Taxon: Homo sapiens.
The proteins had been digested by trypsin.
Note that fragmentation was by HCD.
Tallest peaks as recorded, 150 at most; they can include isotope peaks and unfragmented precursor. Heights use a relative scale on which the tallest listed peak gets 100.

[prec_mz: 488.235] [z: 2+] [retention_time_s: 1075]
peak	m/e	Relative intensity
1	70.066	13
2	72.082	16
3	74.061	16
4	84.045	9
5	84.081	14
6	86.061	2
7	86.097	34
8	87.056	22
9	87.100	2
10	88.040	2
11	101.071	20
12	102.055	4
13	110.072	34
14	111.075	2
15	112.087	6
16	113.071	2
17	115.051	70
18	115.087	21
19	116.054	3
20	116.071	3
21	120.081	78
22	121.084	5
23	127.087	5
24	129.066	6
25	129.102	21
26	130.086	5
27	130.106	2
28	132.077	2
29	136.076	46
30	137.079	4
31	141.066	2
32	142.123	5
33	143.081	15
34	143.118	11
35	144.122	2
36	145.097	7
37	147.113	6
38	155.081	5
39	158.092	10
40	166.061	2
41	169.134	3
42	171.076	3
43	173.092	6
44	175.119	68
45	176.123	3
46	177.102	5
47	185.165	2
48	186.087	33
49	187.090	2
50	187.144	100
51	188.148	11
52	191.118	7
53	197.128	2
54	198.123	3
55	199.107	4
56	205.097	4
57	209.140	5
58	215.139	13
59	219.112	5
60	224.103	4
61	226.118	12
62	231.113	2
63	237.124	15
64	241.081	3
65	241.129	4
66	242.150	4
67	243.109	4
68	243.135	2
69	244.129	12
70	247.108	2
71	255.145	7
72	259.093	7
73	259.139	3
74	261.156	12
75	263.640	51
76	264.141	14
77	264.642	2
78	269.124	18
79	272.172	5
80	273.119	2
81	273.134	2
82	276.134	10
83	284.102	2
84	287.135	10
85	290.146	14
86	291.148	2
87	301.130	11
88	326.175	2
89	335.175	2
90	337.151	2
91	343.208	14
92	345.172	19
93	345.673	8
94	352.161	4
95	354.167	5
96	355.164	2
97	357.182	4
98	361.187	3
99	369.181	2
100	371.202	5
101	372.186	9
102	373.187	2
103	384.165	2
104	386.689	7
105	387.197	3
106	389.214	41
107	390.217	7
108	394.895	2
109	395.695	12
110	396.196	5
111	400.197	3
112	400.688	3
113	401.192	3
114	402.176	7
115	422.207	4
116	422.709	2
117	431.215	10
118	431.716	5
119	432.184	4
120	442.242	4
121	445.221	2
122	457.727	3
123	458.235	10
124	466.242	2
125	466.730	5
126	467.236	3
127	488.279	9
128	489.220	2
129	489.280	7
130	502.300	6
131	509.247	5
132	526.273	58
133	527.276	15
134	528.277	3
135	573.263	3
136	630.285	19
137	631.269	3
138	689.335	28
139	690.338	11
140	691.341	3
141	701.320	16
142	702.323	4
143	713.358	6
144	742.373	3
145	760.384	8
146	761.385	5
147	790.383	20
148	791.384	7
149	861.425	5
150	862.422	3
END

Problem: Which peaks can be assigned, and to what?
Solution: 175.119 is y1, 290.146 is y2, 389.214 is y3, 526.273 is y4, 263.640 is y4 2+, 689.335 is y5, 345.172 is y5 2+, 790.383 is y6, 395.695 is y6 2+, 861.425 is y7, 431.215 is y7 2+, 115.051 is b1, 186.087 is b2, 287.135 is b3, 273.119 is y2-NH3, 371.202 is y3-H2O, 372.186 is y3-NH3, 509.247 is y4-NH3, 386.689 is y6-H2O 2+, 422.207 is y7-H2O 2+, 269.124 is b3-H2O, 432.184 is b4-H2O, 87.056 is a1, 158.092 is a2, 259.139 is a3, 145.097 is AT-CO internal, 155.081 is AT-H2O internal, 173.092 is AT internal, 273.134 is YH-CO internal, 301.130 is YH internal, 352.161 is HVD internal, 384.165 is TYH-H2O internal, 400.197 is YHV internal, 402.176 is TYH internal, 72.082 is V immonium, 74.061 is T immonium, 88.040 is D immonium, 110.072 is H immonium, 112.087 is R-NH3 immonium, 136.076 is Y immonium, 111.075 is H immonium iso1, 116.054 is b1 iso1, 137.079 is Y immonium iso1, 176.123 is y1 iso1, 187.090 is b2 iso1, 264.141 is y4 2+ iso1, 264.642 is y4 2+ iso2, 291.148 is y2 iso1, 345.673 is y5 2+ iso1, 373.187 is y3-NH3 iso1, 390.217 is y3 iso1, 396.196 is y6 2+ iso1, 422.709 is y7-H2O 2+ iso1, 431.716 is y7 2+ iso1, 527.276 is y4 iso1, 528.277 is y4 iso2, 690.338 is y5 iso1, 691.341 is y5 iso2, 791.384 is y6 iso1, 862.422 is y7 iso1

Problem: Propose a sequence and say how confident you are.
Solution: [Carbamyl]-AATYHVDR
Match probability: 99%